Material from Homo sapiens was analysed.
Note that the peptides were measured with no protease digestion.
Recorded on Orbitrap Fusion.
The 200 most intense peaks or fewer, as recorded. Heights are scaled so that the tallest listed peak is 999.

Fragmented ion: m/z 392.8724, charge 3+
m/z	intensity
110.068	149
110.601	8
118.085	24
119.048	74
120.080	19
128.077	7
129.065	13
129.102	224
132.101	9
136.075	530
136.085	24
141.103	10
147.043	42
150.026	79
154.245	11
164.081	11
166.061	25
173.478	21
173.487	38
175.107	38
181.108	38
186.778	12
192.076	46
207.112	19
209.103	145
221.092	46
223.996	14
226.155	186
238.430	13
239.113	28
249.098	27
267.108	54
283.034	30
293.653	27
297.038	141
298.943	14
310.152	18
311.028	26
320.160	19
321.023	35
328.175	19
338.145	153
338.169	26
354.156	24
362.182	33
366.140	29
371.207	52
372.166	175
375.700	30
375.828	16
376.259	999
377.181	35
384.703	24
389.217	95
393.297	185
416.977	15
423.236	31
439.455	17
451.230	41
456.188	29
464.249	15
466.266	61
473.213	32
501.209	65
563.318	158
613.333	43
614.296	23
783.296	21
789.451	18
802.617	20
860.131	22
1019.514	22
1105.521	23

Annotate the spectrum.
118.085 (y1), 175.107 (y2), 338.169 (y3), 466.266 (y4), 563.318 (y5), 372.166 (b3), 501.209 (b4), 614.296 (b5), 320.160 (y3-18), 354.156 (b3-18), 207.112 (a2), 473.213 (a4), 338.145 (AHE internal), 389.217 (PKY internal), 451.230 (AHEL internal), 136.075 (immonium Y)

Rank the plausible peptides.
YAHELPKYGV - 99%

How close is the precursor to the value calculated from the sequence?
Theory gives m/z 392.8731; the error is then -1.8 ppm.

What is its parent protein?
Large ribosomal subunit protein uL18 (RPL5, P46777), residues 79 to 88.

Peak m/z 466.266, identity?
The peak at m/z 466.266 comes from y4, that is, the last 4 residues (KYGV), charge 1+.

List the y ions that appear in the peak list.
y1, y2, y3, y4 and y5.